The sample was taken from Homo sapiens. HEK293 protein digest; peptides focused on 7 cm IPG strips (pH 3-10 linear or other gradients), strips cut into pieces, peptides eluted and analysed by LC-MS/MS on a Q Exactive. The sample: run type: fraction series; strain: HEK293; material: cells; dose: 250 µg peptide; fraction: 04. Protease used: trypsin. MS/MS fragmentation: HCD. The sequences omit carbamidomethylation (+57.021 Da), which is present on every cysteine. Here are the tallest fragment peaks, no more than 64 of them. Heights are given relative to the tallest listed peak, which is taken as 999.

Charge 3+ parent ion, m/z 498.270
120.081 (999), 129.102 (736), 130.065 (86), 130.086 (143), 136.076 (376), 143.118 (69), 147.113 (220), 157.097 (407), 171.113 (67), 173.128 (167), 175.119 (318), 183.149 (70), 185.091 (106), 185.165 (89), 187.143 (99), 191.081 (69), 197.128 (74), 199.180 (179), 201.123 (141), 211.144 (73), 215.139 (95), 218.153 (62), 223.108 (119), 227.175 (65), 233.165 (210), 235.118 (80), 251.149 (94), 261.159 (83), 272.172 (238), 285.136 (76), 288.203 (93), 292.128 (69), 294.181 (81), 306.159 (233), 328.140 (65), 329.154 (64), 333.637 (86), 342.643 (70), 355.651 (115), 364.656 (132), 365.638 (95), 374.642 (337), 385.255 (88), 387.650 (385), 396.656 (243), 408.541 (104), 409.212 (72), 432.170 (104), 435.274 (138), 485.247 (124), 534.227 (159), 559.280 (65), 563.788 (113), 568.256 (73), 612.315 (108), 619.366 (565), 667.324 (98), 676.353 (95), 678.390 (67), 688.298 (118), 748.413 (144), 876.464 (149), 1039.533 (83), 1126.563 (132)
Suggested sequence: (+43.01)-ILPSYQEPHLPR
Match confidence: probable
PTMs: carbamylation on the N-terminus | Elemental formula: C68H105N19O19 | Theoretical neutral mass: 1491.7834 Da | From protein: MAGUK p55 subfamily member 2 (MPP2, Q14168) | Organism: Homo sapiens
Assignments: 175.119: y1, 272.172: y2, 385.255: y3, 619.366: y5, 748.413: y6, 876.464: y7, 1039.533: y8, 1126.563: y9, 563.788: y9^2, 612.315: y10^2, 408.541: y10^3, 157.097: b1, 129.102: a1, 136.076: Imm-Y